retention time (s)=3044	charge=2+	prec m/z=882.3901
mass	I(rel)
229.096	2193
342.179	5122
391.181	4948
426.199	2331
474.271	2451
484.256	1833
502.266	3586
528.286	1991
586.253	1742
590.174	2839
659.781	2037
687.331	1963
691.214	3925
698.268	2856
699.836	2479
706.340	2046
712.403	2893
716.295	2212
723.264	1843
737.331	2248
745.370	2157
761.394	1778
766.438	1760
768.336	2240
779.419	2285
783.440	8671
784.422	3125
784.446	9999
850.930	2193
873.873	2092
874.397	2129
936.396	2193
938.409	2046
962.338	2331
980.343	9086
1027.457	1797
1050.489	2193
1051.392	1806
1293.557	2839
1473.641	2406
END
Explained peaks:
ion	m/z
y_6+	706.34
y_8+	936.40
y_11+	1293.56
y_13++	768.34
b_2+	229.10
b_3+	342.18
b_5+	586.25
b_6-NH3+	698.27
precursor-NH3++	873.87
Best hit: NNLEDELDDELMADK
Reliability: highly likely, 90%
Modified residues: none
Elemental formula: C71H114N18O32S
Explained intensity: 20%
Protein: DNA-directed RNA polymerase RBP11-like dimerisation domain-containing protein (NEF87_001956, A0ABY6HQ79)
Location: 4-18
Species: Candidatus Lokiarchaeum
Precursor neutral mass: 1762.766 Da

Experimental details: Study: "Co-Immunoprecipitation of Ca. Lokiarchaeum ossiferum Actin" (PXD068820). The sample derives from Candidatus Lokiarchaeum ossiferum. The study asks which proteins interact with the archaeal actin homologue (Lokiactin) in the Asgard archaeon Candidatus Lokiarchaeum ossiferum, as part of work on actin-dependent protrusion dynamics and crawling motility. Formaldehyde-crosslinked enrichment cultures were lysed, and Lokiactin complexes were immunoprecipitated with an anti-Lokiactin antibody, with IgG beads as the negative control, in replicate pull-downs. The sample: material: formaldehyde-crosslinked cell lysate; treatment: anti-Lokiactin antibody pull-down; extract: immunoprecipitation, on-bead digest. Enzyme: trypsin. Run on timsTOF HT.